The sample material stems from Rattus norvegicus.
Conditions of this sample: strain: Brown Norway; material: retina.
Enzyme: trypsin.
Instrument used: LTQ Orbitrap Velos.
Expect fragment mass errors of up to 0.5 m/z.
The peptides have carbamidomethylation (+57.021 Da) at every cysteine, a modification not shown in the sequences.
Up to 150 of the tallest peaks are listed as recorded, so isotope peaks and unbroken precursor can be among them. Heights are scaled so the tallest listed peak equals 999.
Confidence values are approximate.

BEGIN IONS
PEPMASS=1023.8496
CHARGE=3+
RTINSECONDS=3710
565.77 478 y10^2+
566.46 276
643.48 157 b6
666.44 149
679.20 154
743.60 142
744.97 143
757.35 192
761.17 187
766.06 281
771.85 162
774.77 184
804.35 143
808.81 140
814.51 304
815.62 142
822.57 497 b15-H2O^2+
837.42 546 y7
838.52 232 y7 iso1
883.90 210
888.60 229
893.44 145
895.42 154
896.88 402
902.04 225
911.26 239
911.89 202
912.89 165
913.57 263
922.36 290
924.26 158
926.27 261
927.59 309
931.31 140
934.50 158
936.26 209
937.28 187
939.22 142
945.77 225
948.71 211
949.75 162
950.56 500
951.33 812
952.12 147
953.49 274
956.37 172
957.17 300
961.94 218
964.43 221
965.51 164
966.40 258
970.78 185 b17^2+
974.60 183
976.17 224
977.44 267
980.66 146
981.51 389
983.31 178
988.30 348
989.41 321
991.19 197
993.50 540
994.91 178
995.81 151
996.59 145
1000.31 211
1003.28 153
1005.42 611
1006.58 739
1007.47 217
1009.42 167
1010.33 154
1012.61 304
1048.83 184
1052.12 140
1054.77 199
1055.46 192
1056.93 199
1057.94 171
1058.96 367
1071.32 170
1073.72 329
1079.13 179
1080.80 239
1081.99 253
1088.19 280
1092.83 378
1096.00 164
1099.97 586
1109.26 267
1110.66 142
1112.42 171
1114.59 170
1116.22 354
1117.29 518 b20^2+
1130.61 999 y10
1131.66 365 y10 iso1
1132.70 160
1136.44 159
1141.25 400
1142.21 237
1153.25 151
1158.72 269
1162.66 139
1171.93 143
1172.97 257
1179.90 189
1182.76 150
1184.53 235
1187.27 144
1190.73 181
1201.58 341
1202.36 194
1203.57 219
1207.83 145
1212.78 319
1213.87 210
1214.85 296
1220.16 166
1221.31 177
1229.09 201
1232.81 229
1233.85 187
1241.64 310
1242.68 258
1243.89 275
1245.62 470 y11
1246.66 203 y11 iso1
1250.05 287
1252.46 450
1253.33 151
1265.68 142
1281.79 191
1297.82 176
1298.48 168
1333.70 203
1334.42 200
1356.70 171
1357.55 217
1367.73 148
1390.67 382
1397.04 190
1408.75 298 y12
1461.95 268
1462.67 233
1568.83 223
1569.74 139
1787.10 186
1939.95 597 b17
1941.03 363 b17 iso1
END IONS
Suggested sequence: LFAPTLSQDDPYLSIYDPPVPDFTVMK
Reliability: fairly confident
Calculated monoisotopic mass: 3068.5093 Da
Error: +5.8 ppm
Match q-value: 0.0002
Organism: Rattus norvegicus
Order taken from the database: L1-L6, S7-I15, P18-V20, P21-K27